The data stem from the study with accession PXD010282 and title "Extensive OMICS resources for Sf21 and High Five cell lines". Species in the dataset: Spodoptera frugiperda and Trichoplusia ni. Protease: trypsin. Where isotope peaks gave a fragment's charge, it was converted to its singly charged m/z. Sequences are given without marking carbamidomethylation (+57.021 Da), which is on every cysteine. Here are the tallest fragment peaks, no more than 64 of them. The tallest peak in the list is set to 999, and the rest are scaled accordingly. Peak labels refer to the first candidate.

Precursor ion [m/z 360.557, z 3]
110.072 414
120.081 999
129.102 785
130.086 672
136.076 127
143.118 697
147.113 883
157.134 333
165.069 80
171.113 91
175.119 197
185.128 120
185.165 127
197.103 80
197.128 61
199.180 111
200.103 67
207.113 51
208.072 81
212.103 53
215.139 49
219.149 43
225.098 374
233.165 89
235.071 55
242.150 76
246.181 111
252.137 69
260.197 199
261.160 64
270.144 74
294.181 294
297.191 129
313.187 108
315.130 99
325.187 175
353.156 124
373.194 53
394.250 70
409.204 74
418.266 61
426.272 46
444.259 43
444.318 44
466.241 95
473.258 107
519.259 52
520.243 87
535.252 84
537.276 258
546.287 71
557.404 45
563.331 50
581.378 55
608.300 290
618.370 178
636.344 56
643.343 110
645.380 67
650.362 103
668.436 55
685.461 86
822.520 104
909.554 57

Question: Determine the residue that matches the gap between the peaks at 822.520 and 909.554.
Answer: Spacing 87.034 -> serine (S), residue mass 87.032.

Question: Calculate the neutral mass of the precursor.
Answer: 1078.649 Da, which is the difference m/z − 1.00728 multiplied by 3.

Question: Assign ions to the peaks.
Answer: {"y(1)": 147.11, "y(2)": 260.20, "y(4)": 444.32, "y(5)": 557.40, "y(6)": 685.46, "y(7)": 822.52, "y(8)": 909.55, "b(2)": 171.11, "b(6)": 636.34, "y(1)-H2O": 129.10, "y(1)-NH3": 130.09, "y(6)-NH3": 668.44, "a(2)": 143.12, "internal QLA": 313.19, "internal SHQ": 353.16, "internal QLAI": 426.27, "internal SHQL": 466.24, "imm. H": 110.07}

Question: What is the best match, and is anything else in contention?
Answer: AVSHQLAIIK, confident, 99%

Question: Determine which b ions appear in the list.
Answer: b2 and b6.